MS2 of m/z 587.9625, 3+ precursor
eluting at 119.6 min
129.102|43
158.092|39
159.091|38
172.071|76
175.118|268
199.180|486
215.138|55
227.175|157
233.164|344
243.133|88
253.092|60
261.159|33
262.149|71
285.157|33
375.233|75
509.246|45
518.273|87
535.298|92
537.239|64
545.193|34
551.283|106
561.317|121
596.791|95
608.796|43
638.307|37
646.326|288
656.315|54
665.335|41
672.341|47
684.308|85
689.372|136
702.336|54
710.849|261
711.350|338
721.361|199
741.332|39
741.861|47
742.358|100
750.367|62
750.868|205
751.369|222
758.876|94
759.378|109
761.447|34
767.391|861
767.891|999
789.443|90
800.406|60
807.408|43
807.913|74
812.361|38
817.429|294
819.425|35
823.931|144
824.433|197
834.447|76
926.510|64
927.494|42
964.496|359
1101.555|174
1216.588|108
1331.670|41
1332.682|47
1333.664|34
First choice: FLGNLDHFQQWLSR picked at isotope +1
ID confidence: 0.45
Runners-up: FLGN[+0.9840]LDHFQQWLSR [0.40]
The extra dalton could be deamidation or an isotope peak.
Protein match: Spectrin beta chain (MEDL_33066, A0A8S3SNE2)
Species: Mytilus edulis
Neutral mass: 1760.866 Da (M+1 peak)
What each peak is under the best match:
y1-NH3	158.092
immonium W	159.091
y1	175.118
a2	233.164
b2	261.159
y2	262.149
int LGN	285.157
y3	375.233
y8++	551.283
y4	561.317
y9++	608.796
y10++	665.335
y5-NH3	672.341
y5	689.372
b12-NH3++	741.861
y12-NH3++	742.358
b12++	750.367
y12++	750.868
y12++ isotope	751.369
y6-NH3	800.406
y13++	807.408
y13++ isotope	807.913
y6	817.429
y7	964.496
y8	1101.555
y9	1216.588

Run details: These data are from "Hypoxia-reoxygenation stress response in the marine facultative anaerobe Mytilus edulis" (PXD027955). Taxon: Mytilus edulis. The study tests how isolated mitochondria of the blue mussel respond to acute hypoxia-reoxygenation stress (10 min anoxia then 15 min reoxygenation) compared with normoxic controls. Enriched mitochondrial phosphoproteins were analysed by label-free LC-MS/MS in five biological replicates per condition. The digest was prepared with trypsin. Spectra from Q Exactive.